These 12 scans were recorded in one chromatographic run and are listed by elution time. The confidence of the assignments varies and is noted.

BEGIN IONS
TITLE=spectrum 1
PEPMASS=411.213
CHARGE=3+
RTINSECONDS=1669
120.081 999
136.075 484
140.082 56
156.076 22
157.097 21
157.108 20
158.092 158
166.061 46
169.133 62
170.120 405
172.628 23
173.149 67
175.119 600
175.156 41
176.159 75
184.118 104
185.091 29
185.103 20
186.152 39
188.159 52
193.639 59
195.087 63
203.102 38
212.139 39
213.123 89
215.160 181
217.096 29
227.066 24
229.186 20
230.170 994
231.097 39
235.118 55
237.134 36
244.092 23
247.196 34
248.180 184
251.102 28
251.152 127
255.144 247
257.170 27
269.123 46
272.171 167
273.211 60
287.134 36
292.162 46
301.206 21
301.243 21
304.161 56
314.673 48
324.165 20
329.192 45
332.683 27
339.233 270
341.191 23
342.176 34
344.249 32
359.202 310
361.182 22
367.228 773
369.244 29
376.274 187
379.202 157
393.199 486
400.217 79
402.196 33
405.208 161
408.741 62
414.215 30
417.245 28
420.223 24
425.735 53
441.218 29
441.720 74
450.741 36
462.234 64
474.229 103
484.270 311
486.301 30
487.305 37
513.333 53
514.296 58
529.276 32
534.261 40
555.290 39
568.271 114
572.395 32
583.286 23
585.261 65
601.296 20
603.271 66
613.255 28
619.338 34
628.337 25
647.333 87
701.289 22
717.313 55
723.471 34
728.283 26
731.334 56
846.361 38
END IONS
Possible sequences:
  [+229.1629]-RDYYTER, 90%
Modifications: a TMT 6/10/11-plex tag on the N-terminus
Neutral mass: 1230.617 Da
Stretches of unproven order: none
What each peak is: 230.170 intact tag | 175.119 y1 | 136.075 immonium Y | 484.270 b2-NH3 | 405.208 y3 | 158.092 y1-NH3 | 251.152 b2 2+ | 568.271 y4 | 647.333 b3-NH3 | 193.639 b1 2+ | 304.161 y2 | 731.334 y5 | 846.361 y6 | 287.134 y2-NH3 | 414.215 b4 2+ | 332.683 b3 2+ | 157.108 y1-H2O

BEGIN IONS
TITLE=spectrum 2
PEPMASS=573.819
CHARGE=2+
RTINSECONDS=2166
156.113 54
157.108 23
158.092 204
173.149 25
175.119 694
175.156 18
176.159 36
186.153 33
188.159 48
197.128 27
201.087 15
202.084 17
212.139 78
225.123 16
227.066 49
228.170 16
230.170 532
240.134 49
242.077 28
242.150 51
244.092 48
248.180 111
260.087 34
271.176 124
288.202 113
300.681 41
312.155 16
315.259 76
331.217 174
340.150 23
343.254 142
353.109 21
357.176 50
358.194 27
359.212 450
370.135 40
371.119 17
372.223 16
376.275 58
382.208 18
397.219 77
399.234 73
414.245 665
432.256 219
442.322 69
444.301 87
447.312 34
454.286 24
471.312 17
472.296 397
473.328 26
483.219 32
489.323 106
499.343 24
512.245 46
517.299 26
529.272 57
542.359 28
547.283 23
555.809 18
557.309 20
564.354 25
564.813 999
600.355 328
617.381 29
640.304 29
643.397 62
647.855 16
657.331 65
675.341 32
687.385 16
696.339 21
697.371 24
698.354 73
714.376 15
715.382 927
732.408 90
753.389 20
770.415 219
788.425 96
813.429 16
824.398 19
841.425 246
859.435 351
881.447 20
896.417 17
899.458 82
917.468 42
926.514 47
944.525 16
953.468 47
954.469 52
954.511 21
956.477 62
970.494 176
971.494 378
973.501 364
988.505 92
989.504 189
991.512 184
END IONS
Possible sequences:
  [+229.1629]-LEQDGSLR, 80%
Neutral mass: 1145.623 Da
What each peak is: 564.813 p-H2O 2+ | 715.382 b4 | 175.119 y1 | 414.245 y4-H2O | 230.170 intact tag | 472.296 b2 | 859.435 b6 | 600.355 b3 | 841.425 b6-H2O | 432.256 y4 | 158.092 y1-NH3 | 343.254 b1 | 271.176 y2-NH3 | 288.202 y2 | 444.301 a2 | 315.259 a1 | 698.354 b4-NH3 | 657.331 y6-H2O | 529.272 y5-H2O | 244.092 QD internal | 260.087 DGS internal | 675.341 y6 | 242.077 DGS-H2O internal | 697.371 b4-H2O | 454.286 b2-H2O | 547.283 y5 | 157.108 y1-H2O | 954.511 b7-H2O | 687.385 a4

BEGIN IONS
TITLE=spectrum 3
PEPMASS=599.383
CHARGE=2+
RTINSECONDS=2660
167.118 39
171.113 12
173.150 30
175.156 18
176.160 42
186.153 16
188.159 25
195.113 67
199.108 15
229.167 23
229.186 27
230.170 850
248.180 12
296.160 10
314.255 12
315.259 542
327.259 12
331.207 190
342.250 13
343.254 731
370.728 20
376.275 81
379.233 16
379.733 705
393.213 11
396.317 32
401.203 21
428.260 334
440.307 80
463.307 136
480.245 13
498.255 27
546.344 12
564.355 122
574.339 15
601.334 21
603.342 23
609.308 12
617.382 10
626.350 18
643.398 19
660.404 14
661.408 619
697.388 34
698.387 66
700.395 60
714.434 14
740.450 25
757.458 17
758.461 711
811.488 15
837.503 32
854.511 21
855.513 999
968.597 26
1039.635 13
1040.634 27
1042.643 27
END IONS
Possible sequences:
  [+229.1629]-LPPPTSK[+229.1629], 90%
Modifications: a TMT 6/10/11-plex tag on the N-terminus and a TMT 6/10/11-plex tag on K7
Neutral mass: 1196.751 Da
Stretches of unproven order: none
What each peak is: 855.513 y6 | 230.170 intact tag | 343.254 b1 | 758.461 y5 | 379.733 y5 2+ | 661.408 y4 | 315.259 a1 | 428.260 y6 2+ | 331.207 y4 2+ | 463.307 y2 | 564.355 y3 | 376.275 y1 | 440.307 b2 | 195.113 PP internal | 167.118 PP-CO internal | 837.503 y6-H2O | 740.450 y5-H2O | 370.728 y5-H2O 2+ | 643.398 y4-H2O | 199.108 PT internal | 480.245 PPPTS internal | 546.344 y3-H2O | 171.113 PT-CO internal | 393.213 PPPT internal | 296.160 PPT internal

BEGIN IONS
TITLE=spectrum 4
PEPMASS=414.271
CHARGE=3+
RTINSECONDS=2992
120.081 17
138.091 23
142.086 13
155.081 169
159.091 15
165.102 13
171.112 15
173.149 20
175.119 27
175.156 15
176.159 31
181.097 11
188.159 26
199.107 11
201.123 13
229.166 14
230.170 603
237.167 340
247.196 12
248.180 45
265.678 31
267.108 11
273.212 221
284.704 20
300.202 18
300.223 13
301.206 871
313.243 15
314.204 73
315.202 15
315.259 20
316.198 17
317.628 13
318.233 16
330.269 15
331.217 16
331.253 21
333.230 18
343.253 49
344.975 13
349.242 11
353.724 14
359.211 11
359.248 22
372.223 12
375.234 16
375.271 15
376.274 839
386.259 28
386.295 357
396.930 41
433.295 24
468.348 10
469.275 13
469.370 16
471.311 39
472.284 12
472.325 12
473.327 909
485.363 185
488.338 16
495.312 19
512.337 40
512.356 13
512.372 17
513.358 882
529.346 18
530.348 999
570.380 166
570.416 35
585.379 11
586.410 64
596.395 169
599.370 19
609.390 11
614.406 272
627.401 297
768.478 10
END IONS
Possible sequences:
  [+229.1629]-AIVTPGPK[+229.1629], 85%
Modifications: a TMT 6/10/11-plex tag on the N-terminus and a TMT 6/10/11-plex tag on K8
Neutral mass: 1239.791 Da
Stretches of unproven order: I2-V3
What each peak is: 530.348 y3 | 473.327 y2 | 513.358 b3 | 301.206 b1 | 376.274 y1 | 230.170 intact tag | 386.295 a2 | 237.167 y2 2+ | 627.401 y4 | 614.406 b4 | 273.212 a1 | 485.363 a3 | 155.081 PG internal | 596.395 b4-H2O | 314.204 y4 2+ | 586.410 a4 | 512.337 y3-H2O | 265.678 y3 2+ | 359.248 y1-NH3 | 171.112 TP-CO internal | 201.123 VT internal | 181.097 TP-H2O internal | 609.390 y4-H2O | 199.107 TP internal | 768.478 b6

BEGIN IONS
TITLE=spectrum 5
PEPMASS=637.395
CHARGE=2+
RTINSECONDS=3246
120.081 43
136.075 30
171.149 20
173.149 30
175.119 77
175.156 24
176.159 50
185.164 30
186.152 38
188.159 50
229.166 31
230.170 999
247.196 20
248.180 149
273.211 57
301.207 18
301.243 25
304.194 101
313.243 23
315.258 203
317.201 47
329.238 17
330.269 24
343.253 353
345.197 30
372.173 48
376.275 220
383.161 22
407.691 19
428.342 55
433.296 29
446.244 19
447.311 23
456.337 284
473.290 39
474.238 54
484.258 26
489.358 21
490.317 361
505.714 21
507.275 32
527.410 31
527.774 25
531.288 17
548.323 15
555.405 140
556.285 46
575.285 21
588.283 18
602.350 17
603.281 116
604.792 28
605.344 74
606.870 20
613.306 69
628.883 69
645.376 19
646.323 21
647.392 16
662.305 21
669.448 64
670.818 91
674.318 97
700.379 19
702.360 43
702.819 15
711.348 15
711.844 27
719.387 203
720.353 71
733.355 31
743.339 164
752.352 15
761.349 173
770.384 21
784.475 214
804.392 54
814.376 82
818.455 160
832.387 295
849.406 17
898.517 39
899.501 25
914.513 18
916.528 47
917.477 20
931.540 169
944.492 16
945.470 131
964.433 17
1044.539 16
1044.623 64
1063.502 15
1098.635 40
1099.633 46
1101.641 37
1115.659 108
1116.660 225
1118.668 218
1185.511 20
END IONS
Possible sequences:
  [+229.1629]-LLVNDNK[+229.1629], 95%
Modifications: a TMT 6/10/11-plex tag on the N-terminus and a TMT 6/10/11-plex tag on K7
Neutral mass: 1272.775 Da
Stretches of unproven order: none
What each peak is: 230.170 intact tag | 490.317 y2 | 343.253 b1 | 456.337 b2 | 376.275 y1 | 784.475 b5 | 315.258 a1 | 719.387 y4 | 931.540 y6 | 818.455 y5 | 555.405 b3 | 605.344 y3 | 628.883 p-NH3 2+ | 669.448 b4 | 428.342 a2 | 702.360 y4-NH3 | 898.517 b6 | 473.290 y2-NH3 | 527.410 a3 | 914.513 y6-NH3

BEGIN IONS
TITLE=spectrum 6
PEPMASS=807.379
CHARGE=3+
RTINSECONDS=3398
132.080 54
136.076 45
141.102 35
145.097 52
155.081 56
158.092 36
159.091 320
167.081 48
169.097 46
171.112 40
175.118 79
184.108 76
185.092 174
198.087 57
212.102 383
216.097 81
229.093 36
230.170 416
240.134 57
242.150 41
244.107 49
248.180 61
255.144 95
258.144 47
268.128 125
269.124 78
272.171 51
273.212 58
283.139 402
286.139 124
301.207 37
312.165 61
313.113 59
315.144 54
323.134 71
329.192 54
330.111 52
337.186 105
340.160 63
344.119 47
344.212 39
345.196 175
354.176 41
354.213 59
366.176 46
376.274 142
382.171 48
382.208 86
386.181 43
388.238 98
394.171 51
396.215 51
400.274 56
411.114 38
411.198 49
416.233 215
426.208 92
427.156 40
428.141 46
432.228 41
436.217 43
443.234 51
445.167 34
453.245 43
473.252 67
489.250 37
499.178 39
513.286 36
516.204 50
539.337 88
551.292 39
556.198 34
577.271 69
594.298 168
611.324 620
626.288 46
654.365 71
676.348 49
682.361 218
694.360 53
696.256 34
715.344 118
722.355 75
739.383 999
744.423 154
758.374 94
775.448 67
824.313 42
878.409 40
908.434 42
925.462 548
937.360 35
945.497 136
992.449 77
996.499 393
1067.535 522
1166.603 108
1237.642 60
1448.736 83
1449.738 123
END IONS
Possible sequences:
  [+42.0106]-AATNNDGGTQPNAVAAWGAPANGPR, 99%
Modifications: acetylation on the N-terminus
Neutral mass: 2419.115 Da
Stretches of unproven order: A1-A2, N4-Q10, P20-A21
What each peak is: 739.383 y8 | 611.324 y6 | 925.462 y9 | 1067.535 y11 | 283.139 PNA internal | 996.499 y10 | 212.102 PN internal | 159.091 immonium W | 682.361 y7 | 185.092 b2 | 594.298 y6-NH3 | 268.128 b3-H2O | 286.139 b3 | 1449.738 y15 iso1 | 1166.603 y12 | 255.144 y2-NH3 | 426.208 y4-NH3 | 382.208 PNAV internal | 1448.736 y15 | 216.097 TN internal | 175.118 y1 | 269.124 NGP internal | 184.108 PN-CO internal | 722.355 y8-NH3 | 340.160 QPN internal | 312.165 y3-NH3 | 1237.642 y13 | 240.134 APA internal | 198.087 TN-H2O internal | 155.081 GP internal | 329.192 y3 | 315.144 AWG internal | 272.171 y2 | 443.234 y4 | 411.198 QPNA internal | 244.107 WG internal | 676.348 y14 2+ | 382.171 b4-H2O | 167.081 b2-H2O | 258.144 a3 | 344.119 NND internal | 169.097 AP internal | 453.245 PNAVA internal | 386.181 AAWG internal | 908.434 y9-NH3 | 242.150 AVA internal | 354.176 APAN internal | 171.112 AV internal | 229.093 NN internal | 158.092 y1-NH3 | 141.102 AP-CO internal | 445.167 TNND internal
Another precursor seems to contribute: [+229.1629]-SDGPEYNVDGLVPGHDYK[+229.1629] (3+), giving 376.274 y1 | 432.228 b2 | 489.250 b3 | 539.337 y2 | 654.365 y3 | 715.344 b5 | 878.409 b6 | 945.497 y6 | 992.449 b7

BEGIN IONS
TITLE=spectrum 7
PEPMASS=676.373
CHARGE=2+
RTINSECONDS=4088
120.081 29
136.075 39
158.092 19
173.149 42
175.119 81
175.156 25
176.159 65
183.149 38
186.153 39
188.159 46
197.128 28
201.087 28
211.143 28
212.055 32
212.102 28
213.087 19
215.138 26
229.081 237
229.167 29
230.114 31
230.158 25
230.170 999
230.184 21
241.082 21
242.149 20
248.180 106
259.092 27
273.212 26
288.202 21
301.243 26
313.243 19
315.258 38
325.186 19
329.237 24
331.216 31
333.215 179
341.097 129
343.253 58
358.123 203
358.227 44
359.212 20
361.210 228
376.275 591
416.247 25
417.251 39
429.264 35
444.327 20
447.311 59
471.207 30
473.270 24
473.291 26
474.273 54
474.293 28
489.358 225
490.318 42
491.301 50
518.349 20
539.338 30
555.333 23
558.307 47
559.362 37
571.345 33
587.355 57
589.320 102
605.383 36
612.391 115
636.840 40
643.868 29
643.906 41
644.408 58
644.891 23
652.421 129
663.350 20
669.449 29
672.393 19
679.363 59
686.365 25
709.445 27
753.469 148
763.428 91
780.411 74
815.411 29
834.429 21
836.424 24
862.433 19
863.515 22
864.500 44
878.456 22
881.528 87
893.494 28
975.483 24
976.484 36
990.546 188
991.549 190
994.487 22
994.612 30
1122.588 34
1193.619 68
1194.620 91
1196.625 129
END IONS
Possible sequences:
  [+229.1629]-MLDSWNK[+229.1629], 60%
Neutral mass: 1350.731 Da
What each peak is: 230.170 intact tag | 376.275 y1 | 361.210 b1 | 333.215 a1 | 589.320 b3 | 763.428 y4 | 490.318 y2 | 474.293 b2 | 473.291 y2-NH3 | 878.456 y5 | 862.433 b5

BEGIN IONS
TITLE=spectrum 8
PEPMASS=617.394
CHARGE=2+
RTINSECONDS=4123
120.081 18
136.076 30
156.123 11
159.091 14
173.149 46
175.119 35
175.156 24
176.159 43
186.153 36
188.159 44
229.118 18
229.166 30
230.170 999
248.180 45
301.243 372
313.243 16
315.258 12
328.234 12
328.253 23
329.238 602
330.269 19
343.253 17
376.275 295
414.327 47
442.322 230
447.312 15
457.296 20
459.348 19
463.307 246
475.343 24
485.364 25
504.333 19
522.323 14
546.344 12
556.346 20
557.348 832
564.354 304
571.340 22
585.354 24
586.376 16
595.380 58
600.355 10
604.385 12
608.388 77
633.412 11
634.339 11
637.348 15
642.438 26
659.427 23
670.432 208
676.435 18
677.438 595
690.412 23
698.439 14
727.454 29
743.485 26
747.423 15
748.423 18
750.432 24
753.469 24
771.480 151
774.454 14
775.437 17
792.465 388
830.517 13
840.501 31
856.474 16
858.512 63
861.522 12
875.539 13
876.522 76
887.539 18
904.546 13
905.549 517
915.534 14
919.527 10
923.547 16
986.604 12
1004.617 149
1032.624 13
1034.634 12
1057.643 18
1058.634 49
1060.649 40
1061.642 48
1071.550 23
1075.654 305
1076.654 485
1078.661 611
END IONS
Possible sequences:
  [+229.1629]-VIDLTSK[+229.1629], 95%
Modifications: a TMT 6/10/11-plex tag on the N-terminus and a TMT 6/10/11-plex tag on K7
Neutral mass: 1232.773 Da
Stretches of unproven order: none
What each peak is: 230.170 intact tag | 557.348 b3 | 329.238 b1 | 677.438 y4 | 905.549 y6 | 792.465 y5 | 301.243 a1 | 564.354 y3 | 376.275 y1 | 463.307 y2 | 442.322 b2 | 670.432 b4 | 771.480 b5 | 608.388 p-H2O 2+ | 858.512 b6 | 414.327 a2 | 840.501 b6-H2O | 642.438 a4 | 743.485 a5 | 753.469 b5-H2O | 659.427 y4-H2O | 887.539 y6-H2O | 229.118 ID internal | 775.437 y5-NH3 | 774.454 y5-H2O | 830.517 a6 | 546.344 y3-H2O

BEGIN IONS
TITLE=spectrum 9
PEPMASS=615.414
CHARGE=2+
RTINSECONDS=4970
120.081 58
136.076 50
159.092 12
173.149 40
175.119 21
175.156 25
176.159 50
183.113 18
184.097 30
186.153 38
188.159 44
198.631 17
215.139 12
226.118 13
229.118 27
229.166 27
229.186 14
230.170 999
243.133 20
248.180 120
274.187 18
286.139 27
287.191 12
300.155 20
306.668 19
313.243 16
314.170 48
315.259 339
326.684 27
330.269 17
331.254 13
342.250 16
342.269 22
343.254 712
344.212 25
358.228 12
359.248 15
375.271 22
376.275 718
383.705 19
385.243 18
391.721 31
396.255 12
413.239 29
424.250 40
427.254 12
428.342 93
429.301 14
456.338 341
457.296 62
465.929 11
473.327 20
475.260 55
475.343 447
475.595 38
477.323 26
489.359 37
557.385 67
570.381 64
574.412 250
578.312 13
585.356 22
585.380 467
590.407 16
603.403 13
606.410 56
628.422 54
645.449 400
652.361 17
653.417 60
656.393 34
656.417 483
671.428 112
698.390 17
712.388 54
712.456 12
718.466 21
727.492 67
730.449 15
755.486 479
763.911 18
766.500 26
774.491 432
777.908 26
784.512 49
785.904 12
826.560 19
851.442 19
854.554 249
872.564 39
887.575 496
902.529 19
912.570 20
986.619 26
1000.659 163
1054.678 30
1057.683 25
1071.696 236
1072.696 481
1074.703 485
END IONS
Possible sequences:
  [+229.1629]-LIEAVVK[+229.1629], 90%
Modifications: a TMT 6/10/11-plex tag on the N-terminus and a TMT 6/10/11-plex tag on K7
Neutral mass: 1228.813 Da
Stretches of unproven order: none
What each peak is: 230.170 intact tag | 376.275 y1 | 343.254 b1 | 887.575 y6 | 656.417 b4 | 755.486 b5 | 585.380 b3 | 475.343 y2 | 774.491 y5 | 645.449 y4 | 456.338 b2 | 315.259 a1 | 574.412 y3 | 854.554 b6 | 428.342 a2 | 727.492 a5 | 557.385 a3 | 606.410 p-H2O 2+ | 628.422 y4-NH3 | 314.170 IEA internal | 413.239 IEAV internal | 300.155 EAV internal | 243.133 IE internal | 826.560 a6 | 359.248 y1-NH3 | 215.139 IE-CO internal

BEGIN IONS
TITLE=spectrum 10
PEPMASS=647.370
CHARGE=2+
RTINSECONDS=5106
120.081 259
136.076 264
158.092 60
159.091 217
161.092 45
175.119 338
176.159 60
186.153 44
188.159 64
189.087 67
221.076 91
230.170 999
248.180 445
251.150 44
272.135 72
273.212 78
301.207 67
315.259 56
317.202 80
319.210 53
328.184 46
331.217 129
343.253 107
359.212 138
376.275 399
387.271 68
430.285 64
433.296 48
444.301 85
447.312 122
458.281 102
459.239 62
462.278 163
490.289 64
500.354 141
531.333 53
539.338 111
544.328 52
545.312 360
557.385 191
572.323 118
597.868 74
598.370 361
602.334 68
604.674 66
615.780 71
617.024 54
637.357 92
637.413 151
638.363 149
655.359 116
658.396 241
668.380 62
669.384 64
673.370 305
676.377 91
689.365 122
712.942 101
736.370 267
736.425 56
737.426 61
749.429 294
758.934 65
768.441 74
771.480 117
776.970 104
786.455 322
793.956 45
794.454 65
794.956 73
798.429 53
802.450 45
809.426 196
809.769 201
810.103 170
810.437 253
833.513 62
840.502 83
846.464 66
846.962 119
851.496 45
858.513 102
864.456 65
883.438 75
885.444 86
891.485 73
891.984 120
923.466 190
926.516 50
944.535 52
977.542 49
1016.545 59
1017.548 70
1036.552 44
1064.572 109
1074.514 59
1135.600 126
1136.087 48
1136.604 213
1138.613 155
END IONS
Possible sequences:
  [+229.1629]-SLDIISFNR, 95%
Modifications: a TMT 6/10/11-plex tag on the N-terminus
Neutral mass: 1292.725 Da
Stretches of unproven order: F7-N8
What each peak is: 230.170 intact tag | 545.312 b3 | 175.119 y1 | 749.429 y6 | 120.081 immonium F | 658.396 b4 | 638.363 p-H2O 2+ | 771.480 b5 | 858.513 b6 | 840.502 b6-H2O | 317.202 b1 | 272.135 y2-NH3 | 864.456 y7 | 430.285 b2 | 158.092 y1-NH3 | 977.542 y8

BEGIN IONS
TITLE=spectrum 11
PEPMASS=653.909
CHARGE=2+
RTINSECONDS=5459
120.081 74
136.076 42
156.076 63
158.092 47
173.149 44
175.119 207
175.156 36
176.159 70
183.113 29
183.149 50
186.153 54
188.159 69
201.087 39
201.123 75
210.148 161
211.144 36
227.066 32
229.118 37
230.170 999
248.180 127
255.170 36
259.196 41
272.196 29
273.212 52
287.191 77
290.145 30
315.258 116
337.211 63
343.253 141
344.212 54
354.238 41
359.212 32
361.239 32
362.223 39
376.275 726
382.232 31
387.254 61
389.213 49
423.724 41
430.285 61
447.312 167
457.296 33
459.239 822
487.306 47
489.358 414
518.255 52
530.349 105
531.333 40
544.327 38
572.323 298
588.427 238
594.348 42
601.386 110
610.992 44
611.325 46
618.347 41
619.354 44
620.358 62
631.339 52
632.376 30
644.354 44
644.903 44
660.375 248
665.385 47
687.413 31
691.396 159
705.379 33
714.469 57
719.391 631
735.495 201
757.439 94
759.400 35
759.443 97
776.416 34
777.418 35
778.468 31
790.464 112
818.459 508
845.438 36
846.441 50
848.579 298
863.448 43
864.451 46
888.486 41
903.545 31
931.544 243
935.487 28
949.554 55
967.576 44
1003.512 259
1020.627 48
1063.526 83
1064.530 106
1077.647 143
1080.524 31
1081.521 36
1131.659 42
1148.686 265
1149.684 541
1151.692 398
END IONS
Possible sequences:
  [+229.1629]-GGDLFVLK[+229.1629], 95%
Modifications: a TMT 6/10/11-plex tag on the N-terminus and a TMT 6/10/11-plex tag on K8
Neutral mass: 1305.803 Da
Stretches of unproven order: none
What each peak is: 230.170 intact tag | 459.239 b3 | 376.275 y1 | 719.391 b5 | 818.459 b6 | 489.358 y2 | 848.579 y5 | 572.323 b4 | 931.544 b7 | 588.427 y3 | 735.495 y4 | 691.396 a5 | 790.464 a6 | 287.191 b1 | 120.081 immonium F | 344.212 b2 | 1020.627 y7 | 644.903 p-H2O 2+ | 259.196 a1 | 544.327 a4 | 903.545 a7

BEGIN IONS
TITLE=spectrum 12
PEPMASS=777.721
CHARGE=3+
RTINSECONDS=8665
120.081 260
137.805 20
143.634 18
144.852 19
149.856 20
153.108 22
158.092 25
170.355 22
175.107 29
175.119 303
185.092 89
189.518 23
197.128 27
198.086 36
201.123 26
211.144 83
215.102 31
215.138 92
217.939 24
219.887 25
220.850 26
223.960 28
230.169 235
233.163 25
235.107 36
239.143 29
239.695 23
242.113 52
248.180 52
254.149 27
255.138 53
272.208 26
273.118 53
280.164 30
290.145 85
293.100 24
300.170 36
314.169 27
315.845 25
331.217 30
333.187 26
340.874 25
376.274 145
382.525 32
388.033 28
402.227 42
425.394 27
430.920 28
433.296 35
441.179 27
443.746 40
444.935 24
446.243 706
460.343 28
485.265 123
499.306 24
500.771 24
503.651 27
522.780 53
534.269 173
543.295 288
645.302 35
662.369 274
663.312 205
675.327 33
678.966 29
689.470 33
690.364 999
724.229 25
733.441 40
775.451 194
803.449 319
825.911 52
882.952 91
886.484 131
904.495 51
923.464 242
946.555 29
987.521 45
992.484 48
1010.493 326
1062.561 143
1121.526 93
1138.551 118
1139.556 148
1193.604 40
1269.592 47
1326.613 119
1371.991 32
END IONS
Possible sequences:
  [+229.1629]-TDPFITTGMQSFIEMLDR, 99%
Modifications: a TMT 6/10/11-plex tag on the N-terminus
Neutral mass: 2330.141 Da
Stretches of unproven order: F12-I13, M15-L16
What each peak is: 690.364 b4 | 446.243 b2 | 1010.493 y8 | 803.449 b5 | 175.119 y1 | 543.295 b3 | 662.369 a4 | 120.081 immonium F | 923.464 y7 | 230.169 intact tag | 663.312 y5 | 775.451 a5 | 534.269 y4 | 1139.556 y9 iso1 | 1062.561 b8 | 886.484 b6-H2O | 1326.613 y11 | 1138.551 y9 | 1121.526 y9-NH3 | 215.138 IT internal | 290.145 y2 | 273.118 y2-NH3 | 904.495 b6 | 992.484 y8-H2O | 1269.592 y10 | 1193.604 b9 | 235.107 SF internal | 645.302 y5-H2O | 331.217 b1 | 197.128 IT-H2O internal | 158.092 y1-NH3

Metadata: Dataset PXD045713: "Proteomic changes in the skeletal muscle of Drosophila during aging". Source organism: Drosophila melanogaster. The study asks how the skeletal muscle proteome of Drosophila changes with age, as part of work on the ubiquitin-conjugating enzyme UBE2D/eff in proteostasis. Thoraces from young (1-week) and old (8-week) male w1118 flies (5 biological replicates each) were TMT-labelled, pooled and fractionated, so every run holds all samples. Sample conditions: run type: fraction series; strain: w1118; material: thorax (skeletal muscle), male; mixed conditions: age 1 week and 8 weeks; fraction: 3. The protease used was trypsin. Fragmentation by HCD; spectra measured on Orbitrap Fusion.